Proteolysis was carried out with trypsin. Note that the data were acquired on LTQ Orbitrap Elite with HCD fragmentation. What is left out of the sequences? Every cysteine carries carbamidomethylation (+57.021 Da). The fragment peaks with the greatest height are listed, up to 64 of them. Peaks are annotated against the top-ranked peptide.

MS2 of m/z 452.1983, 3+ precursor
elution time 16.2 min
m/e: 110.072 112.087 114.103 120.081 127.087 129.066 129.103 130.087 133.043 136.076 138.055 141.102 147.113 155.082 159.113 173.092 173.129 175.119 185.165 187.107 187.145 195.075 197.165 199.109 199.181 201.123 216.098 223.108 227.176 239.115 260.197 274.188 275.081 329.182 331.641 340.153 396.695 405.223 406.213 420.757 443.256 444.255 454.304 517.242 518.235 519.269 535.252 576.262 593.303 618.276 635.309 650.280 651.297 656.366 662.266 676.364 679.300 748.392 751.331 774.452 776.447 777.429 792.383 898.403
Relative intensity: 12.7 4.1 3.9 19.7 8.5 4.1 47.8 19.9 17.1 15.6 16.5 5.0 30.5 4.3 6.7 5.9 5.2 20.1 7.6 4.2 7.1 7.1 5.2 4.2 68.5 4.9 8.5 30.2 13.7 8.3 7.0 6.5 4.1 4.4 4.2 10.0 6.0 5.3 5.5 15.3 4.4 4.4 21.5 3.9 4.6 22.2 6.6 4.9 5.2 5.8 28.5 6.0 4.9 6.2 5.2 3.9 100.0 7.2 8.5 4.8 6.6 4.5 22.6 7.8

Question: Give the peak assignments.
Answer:
y1 147.11
y3 406.21
y4 535.25
y5 650.28
y6 751.33
y7 898.40
y8++ 518.24
y1-H2O 129.10
y1-NH3 130.09
y4-H2O 517.24
b2-CH4SO 155.08
imm H 110.07
imm F 120.08
imm C(cam) 133.04

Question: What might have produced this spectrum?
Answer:
#1 AM[+15.9949]THFTDECVK 98%

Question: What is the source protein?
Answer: Serine/threonine-protein kinase TBK1 (TBK1, Q9UHD2), residues 597 to 607.